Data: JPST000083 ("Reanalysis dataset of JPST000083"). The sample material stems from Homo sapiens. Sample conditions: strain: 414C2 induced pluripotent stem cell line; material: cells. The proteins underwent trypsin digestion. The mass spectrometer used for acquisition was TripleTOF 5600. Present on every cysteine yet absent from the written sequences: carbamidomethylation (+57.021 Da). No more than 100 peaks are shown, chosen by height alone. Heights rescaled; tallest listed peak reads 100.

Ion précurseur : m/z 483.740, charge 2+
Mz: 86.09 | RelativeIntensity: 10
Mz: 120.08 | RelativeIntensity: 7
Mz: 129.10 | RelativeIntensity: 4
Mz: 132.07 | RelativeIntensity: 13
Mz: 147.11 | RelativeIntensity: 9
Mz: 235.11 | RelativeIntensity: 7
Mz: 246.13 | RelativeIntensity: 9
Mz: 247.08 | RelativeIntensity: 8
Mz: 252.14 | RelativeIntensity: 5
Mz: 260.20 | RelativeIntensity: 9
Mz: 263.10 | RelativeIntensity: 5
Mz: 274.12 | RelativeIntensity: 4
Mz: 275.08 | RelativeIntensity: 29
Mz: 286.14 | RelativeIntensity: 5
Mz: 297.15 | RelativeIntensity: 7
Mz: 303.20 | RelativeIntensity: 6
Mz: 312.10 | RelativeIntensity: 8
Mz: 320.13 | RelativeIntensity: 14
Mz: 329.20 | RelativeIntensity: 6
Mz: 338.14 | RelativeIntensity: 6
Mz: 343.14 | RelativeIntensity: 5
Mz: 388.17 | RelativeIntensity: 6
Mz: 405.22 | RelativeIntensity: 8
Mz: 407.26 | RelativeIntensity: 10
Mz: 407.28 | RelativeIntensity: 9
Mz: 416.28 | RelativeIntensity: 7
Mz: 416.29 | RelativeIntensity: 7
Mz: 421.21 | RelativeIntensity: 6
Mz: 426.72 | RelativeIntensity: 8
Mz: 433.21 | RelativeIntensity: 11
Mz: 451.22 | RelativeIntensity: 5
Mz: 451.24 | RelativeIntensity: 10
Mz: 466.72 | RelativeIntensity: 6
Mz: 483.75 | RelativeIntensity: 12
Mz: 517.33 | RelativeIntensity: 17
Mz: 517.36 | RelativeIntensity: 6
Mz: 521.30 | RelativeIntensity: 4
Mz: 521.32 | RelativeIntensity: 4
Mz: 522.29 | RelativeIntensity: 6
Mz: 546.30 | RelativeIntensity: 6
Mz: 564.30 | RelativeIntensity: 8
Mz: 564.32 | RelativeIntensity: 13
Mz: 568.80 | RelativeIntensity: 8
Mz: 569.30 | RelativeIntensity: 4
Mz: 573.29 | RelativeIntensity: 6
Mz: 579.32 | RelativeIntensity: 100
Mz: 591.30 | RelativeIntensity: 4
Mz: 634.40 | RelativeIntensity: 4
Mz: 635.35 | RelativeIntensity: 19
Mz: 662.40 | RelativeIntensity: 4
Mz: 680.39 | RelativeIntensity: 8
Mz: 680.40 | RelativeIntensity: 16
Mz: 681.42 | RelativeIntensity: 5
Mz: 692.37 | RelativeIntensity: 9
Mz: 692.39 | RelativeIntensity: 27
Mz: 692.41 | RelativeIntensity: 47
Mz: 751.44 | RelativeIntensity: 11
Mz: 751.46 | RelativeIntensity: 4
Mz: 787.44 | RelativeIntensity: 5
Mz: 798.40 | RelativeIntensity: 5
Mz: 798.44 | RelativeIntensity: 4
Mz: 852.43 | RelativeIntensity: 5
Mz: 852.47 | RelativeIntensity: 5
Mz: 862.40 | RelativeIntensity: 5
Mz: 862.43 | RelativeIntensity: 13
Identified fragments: y2 260.20, y3 407.26, y4 522.29, y5 579.32, y6 692.39, y7 852.43, y7^2 426.72, b2 275.08, b3 388.17, a2 247.08, int. IGD 286.14, L/I immonium 86.09
Peptide call: NCIGDFLK
Confidence in the match: 99%
Mods: only the fixed ones
Elemental formula: C42H67N11O13S
Calculated monoisotopic mass: 965.4641 Da
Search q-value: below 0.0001
Protein's organism: Homo sapiens
Precursor neutral mass: 965.465 Da